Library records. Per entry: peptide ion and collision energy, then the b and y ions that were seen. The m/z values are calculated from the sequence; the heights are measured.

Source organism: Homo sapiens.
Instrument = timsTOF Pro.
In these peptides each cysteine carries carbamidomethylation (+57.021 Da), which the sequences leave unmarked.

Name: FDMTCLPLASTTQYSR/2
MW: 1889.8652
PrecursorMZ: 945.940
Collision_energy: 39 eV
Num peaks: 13
425.214 275 y3
495.191 762 b4
553.273 674 y4
654.321 787 y5
655.221 999 b5
755.368 475 y6
768.305 312 b6
842.400 325 y7
913.437 112 y8
978.442 462 b8
1026.521 225 y9
1123.574 924 y10
1236.658 562 y11

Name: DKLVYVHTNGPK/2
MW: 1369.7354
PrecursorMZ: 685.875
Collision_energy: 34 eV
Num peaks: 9
244.166 378 y2
357.213 371 b3
456.282 999 b4
516.278 164 y5
752.405 150 y7
915.468 164 y8
1014.537 64 y9
1127.584 164 b10
1127.621 285 y10

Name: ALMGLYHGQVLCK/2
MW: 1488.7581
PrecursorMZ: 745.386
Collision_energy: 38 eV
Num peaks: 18
307.143 906 y2
373.190 659 b4
420.228 546 y3
486.274 237 b5
519.296 103 y4
647.354 227 y5
649.338 474 b6
704.376 463 y6
786.397 474 b7
841.435 206 y7
843.418 999 b8
971.477 381 b9
1004.498 505 y8
1070.545 474 b10
1117.582 598 y9
1174.604 93 y10
1183.629 474 b11
1305.644 103 y11

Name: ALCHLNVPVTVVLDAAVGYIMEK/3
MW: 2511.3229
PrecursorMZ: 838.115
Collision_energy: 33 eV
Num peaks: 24
407.196 339 y3
502.771 623 b9++
520.280 403 y4
553.295 559 b10++
602.829 669 b11++
652.363 999 b12++
683.343 770 y5
708.905 458 b13++
709.345 92 b6
740.365 669 y6
754.905 816 y14++
766.419 376 b14++
808.413 495 b7
837.456 623 b16++
839.433 82 y7
886.990 779 b17++
910.470 486 y8
981.507 202 y9
1004.535 339 b9
1096.534 358 y10
1105.582 348 b10
1204.651 192 b11
1209.618 202 y11
1303.719 165 b12

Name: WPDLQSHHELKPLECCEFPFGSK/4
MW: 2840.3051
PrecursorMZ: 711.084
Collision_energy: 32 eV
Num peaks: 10
284.139 999 b2
291.166 785 y3
486.218 500 y8++
535.287 452 y5
566.234 119 y9++
682.356 345 y6
811.398 131 y7
971.429 107 y8
1101.509 262 y18++
1260.502 642 y10

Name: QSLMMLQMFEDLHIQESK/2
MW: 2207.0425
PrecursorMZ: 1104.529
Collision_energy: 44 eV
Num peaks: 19
329.182 680 b3
363.187 721 y3
460.222 333 b4
491.246 569 y4
591.263 749 b5
604.330 999 y5
704.347 971 b6
741.389 583 y6
832.406 874 b7
854.473 319 y7
963.446 347 b8
969.500 430 y8
1098.543 153 y9
1110.514 264 b9
1245.611 458 y10
1376.651 430 y11
1504.710 638 y12
1604.727 291 b13
1617.794 333 y13

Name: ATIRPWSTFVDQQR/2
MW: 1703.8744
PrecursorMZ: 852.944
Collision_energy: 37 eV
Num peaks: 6
431.236 999 y3
546.263 122 y4
645.331 270 y5
1060.557 270 b9
1263.612 540 y10
1274.653 135 b11

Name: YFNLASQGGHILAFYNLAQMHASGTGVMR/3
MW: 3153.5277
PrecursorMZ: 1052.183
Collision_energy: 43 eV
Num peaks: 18
311.139 763 b2
458.227 981 y9++
523.747 472 y10++
538.266 200 b4
609.303 999 b5
686.854 563 b13++
707.350 672 y7
778.388 654 y8
881.415 854 b8
915.447 164 y9
955.483 654 b17++
1040.527 418 y19++
1046.487 164 y10
1055.031 381 b19++
1137.567 182 y21++
1273.623 490 y24++
1309.142 472 y25++
1358.667 327 y13

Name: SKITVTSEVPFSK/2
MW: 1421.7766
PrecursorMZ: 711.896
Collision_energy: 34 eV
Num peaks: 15
329.218 89 b3
381.213 910 y3
430.266 187 b4
478.266 999 y4
529.334 580 b5
577.334 357 y5
630.382 205 b6
793.409 259 y7
846.457 392 b8
894.457 348 y8
945.525 339 b9
993.525 196 y9
1094.573 196 y10
1207.657 241 y11
1276.678 321 b12

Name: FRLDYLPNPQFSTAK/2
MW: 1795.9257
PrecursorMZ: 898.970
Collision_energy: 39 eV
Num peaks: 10
406.230 389 y4
532.288 426 b4
553.298 925 y5
695.351 574 b5
808.435 999 b6
892.452 814 y8
1019.531 240 b8
1244.642 592 b10
1265.652 851 y11
1391.711 185 b11

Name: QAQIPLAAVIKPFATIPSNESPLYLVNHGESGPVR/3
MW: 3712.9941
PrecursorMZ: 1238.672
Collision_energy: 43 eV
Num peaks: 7
328.162 909 b3
476.733 794 y9++
793.457 282 b8
1242.630 320 y23++
1291.156 717 y24++
1381.778 307 b26++
1496.798 999 y28++

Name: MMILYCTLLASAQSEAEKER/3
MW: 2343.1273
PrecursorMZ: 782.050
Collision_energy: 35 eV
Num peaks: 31
263.088 999 b2
376.172 828 b3
432.257 280 y3
488.738 134 y8++
489.256 292 b4
561.299 146 y4
567.773 353 y10++
603.291 463 y11++
632.336 597 y5
652.320 244 b5
659.833 585 y12++
716.376 707 y13++
761.379 110 y6
766.899 792 y14++
812.350 231 b6
846.915 353 y15++
848.411 512 y7
913.398 439 b7
928.446 865 y16++
976.469 609 y8
984.988 426 y17++
1026.482 634 b8
1041.530 634 y18++
1047.506 621 y9
1107.051 280 y19++
1134.539 500 y10
1139.566 122 b9
1205.576 305 y11
1318.660 463 y12
1431.744 122 y13
1692.822 122 y15